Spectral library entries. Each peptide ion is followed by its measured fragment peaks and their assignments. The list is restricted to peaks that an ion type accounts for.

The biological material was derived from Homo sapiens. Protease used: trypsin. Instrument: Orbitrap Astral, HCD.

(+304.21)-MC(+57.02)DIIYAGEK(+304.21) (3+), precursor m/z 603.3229
136.076 84 immonium Y
207.113 18 internal-YA-CO
235.107 8 internal-YA
276.064 6 internal-C(+57.02)D
281.678 5 y2-H2O 2+
305.216 11 intact tag
408.263 6 a1
436.256 27 b1
451.322 38 y1
580.363 10 y2
596.284 5 b2
637.383 63 y3
691.397 7 y4-NH3
708.419 21 y4
711.313 100 b3
796.402 10 a4
824.391 77 b4
871.487 16 y5
909.483 7 a5
937.481 32 b5
Est. probability: 99%

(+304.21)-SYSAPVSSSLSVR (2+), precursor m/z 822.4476
175.119 77 y1
392.248 37 b1
474.302 35 y4
642.338 50 b3
713.376 65 b4
735.398 26 y7
909.500 62 b6
914.501 46 y9-NH3
931.523 100 y9
1089.587 35 y11
Est. probability: 99%

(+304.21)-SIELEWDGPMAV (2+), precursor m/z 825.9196
155.081 11 internal-GP
159.091 59 immonium W
201.106 22 internal-PM-CO
229.100 33 internal-PM
270.109 21 internal-DGP
286.122 10 internal-GPM
305.213 17 intact tag
357.157 8 internal-GPMA
359.137 13 internal-WDG
392.246 10 b1
417.214 17 y4
505.328 12 b2
606.376 8 a3
634.371 82 b3
719.465 21 a4
747.455 65 b4
876.495 100 b5
1159.590 10 b7-H2O
1177.608 15 b7
1234.627 65 b8
Est. probability: 99%